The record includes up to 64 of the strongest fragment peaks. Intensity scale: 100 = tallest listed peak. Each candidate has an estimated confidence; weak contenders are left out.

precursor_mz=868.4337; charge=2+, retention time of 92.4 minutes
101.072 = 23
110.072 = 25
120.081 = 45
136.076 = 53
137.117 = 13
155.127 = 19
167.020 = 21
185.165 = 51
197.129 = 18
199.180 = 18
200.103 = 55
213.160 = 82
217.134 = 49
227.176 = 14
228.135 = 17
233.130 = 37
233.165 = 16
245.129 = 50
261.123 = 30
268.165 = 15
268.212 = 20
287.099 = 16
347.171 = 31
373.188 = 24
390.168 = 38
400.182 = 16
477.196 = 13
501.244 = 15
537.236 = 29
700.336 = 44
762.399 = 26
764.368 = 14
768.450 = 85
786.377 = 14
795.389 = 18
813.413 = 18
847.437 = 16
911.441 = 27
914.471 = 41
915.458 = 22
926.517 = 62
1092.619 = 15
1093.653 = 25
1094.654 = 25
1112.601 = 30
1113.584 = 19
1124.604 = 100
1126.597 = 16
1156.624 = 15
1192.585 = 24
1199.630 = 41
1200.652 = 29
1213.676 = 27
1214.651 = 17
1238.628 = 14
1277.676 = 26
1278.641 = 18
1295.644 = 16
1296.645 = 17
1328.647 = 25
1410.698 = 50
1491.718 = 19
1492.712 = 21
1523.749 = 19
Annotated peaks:
y1	155.127
y2	268.212
y6	768.450
y8	926.517
y9	1112.601
y10	1199.630
b2	245.129
b4	537.236
y1-18	137.117
y13-17^2	786.377
a2	217.134
internal-PFQ	373.188
internal-PYE	390.168
internal-PYES	477.196
internal-PFQQ	501.244
immonium Q	101.072
immonium F	120.081
immonium Y	136.076
Candidate peptides:
1. FPYESWGTPFQQLK[+8.0142] | 0.99
Calculated monoisotopic mass: 1734.8497 Da | Mass error: +1.8 ppm | Explained intensity: 34% | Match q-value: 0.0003 | From protein: Dual specificity mitogen-activated protein kinase kinase 3 (MAP2K3, P46734) | Protein positions: 266-279 | Taxon: Homo sapiens

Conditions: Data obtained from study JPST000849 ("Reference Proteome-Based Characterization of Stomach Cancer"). This one is from Homo sapiens. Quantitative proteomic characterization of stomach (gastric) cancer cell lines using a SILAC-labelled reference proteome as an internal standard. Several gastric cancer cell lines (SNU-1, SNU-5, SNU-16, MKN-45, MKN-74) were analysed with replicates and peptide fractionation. The sample: strain: SNU-1; material: cells; health: stomach cancer; fraction: fraction 7. enzyme=trypsin. Spectra were acquired by HCD fragmentation; the instrument was Q Exactive.